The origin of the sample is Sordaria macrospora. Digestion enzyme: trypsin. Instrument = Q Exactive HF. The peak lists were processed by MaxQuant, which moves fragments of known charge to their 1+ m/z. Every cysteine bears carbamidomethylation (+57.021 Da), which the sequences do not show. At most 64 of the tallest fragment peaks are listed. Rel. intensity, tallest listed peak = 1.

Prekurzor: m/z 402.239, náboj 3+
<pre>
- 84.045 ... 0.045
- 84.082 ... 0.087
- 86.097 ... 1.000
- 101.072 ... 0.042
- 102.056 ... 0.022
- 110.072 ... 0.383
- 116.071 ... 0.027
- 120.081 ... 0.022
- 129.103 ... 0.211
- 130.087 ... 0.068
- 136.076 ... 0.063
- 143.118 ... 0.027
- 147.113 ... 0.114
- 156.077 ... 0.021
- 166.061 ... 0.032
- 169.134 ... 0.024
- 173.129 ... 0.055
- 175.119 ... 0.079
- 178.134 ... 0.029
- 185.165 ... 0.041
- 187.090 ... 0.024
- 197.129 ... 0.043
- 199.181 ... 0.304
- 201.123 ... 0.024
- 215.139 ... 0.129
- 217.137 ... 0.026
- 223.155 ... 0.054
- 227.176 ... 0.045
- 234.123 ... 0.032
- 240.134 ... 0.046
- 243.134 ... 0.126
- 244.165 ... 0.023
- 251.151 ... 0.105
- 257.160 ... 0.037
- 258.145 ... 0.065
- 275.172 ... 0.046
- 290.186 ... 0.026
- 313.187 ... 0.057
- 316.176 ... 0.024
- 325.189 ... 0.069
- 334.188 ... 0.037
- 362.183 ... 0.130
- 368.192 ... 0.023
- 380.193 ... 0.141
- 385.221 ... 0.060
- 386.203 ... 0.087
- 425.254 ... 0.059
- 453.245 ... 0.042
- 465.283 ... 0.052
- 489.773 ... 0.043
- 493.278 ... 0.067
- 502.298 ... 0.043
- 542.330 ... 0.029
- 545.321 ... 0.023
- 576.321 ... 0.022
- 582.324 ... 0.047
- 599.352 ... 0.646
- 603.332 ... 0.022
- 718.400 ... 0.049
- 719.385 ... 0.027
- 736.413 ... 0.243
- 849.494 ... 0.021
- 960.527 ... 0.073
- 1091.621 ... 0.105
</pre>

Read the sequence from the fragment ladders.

Converting the precursor at m/z 402.239 (3+) to neutral mass gives 1203.695 Da.

y series | from C-terminus | start H2O + H+ (19.018):
y1 147.113: +128.095 = K
y2 275.172: +128.059 = Q
y4 502.298: +227.126 = possibly A + R, or L/I + N, or Q + V (order not shown)
y5 599.352: +97.054 = P
y6 736.413: +137.061 = H
y7 849.494: +113.081 = L/I
y9 1091.621: +242.127 = possibly E + L/I, or K + N (order not shown)
Remaining mass between the last y ion and MH+: 113.08 = L/I

Partial sequence: L<242.127>LHP<227.126>QK. Mass does not tell L from I, so L stands for either.

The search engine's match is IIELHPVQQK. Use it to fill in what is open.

The gap of 242.127 is IE, calculated 242.127.
The gap of 227.126 is VQ, calculated 227.127.
Peptide mass: 1203.698 Da (calculated).

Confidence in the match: very strong
Peak labels: 147.113 = y1, 275.172 = y2, 502.298 = y4, 599.352 = y5, 736.413 = y6, 849.494 = y7, 425.254 = y7^2+, 489.773 = y8^2+, 1091.621 = y9, 227.176 = b2, 129.103 = y1-H2O, 130.087 = y1-NH3, 257.160 = y2-H2O, 258.145 = y2-NH3, 385.221 = y3-H2O, 386.203 = y3-NH3, 582.324 = y5-NH3, 719.385 = y6-NH3, 960.527 = y8-H2O, 199.181 = a2, 169.134 = int. PV-CO, 197.129 = int. PV, 215.139 = int. IE-CO, 223.155 = int. LH-CO, 243.134 = int. IE, 251.151 = int. LH, 325.189 = int. PVQ, 334.188 = int. HPV, 362.183 = int. ELH-H2O, 380.193 = int. ELH, 453.245 = int. PVQQ, 493.278 = int. IELH, 84.045 = imm(E-H2O), 84.082 = imm(K-NH3), 86.097 = imm(L/I), 101.072 = imm(Q), 102.056 = imm(E), 110.072 = imm(H)